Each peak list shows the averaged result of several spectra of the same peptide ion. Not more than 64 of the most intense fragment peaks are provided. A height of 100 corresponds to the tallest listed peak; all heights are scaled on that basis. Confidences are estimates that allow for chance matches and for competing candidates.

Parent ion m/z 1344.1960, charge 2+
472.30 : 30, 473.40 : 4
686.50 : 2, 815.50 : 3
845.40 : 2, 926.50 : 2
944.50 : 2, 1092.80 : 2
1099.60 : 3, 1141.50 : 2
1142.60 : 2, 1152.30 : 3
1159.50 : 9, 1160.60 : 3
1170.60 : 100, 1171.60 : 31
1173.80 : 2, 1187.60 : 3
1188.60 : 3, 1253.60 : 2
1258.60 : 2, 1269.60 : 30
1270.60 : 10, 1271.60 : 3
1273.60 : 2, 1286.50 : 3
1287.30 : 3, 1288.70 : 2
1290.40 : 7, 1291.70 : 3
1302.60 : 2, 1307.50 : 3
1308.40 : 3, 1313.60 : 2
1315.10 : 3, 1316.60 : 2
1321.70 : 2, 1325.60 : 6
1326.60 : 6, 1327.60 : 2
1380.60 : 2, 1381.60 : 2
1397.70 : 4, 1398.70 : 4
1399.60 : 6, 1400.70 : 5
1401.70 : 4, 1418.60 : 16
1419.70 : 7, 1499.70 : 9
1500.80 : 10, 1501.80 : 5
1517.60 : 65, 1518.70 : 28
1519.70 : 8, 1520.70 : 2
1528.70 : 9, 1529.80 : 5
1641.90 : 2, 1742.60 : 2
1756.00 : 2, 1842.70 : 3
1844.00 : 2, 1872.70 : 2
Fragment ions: y4 at 472.30; y4 iso1 at 473.40; y7 at 815.50; b8 at 845.40; y8-H2O at 926.50; y8 at 944.50; b11 at 1159.50; b11 iso1 at 1160.60; y10 at 1170.60; y10 iso1 at 1171.60; y11 at 1269.60; y11 iso1 at 1270.60; y12-NH3 at 1380.60; y12-NH3 iso1 at 1381.60; y12 at 1397.70; y12 iso1 at 1398.70; b13 at 1418.60; b13 iso1 at 1419.70; b14-H2O at 1499.70; b14-NH3 at 1500.80; b14-NH3 iso1 at 1501.80; b14 at 1517.60; b14 iso1 at 1518.70; y13 at 1528.70; y13 iso1 at 1529.80; y16 at 1842.70
Suggested sequence: VFSAVELVSNIMQVPEEETIPVEK
Conf.: 0.99
Alternatives: nothing close
Elemental formula: C120H195N27O40S
Matched intensity: 78%
Protein's organism: Rattus norvegicus
Residues the ladder does not order: V1-V8, S9-I11, P15-E16, E18-I20, P21-K24

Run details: Taxon: Rattus norvegicus. Fragmentation type: CID. Expect fragment mass errors of up to 0.5 m/z.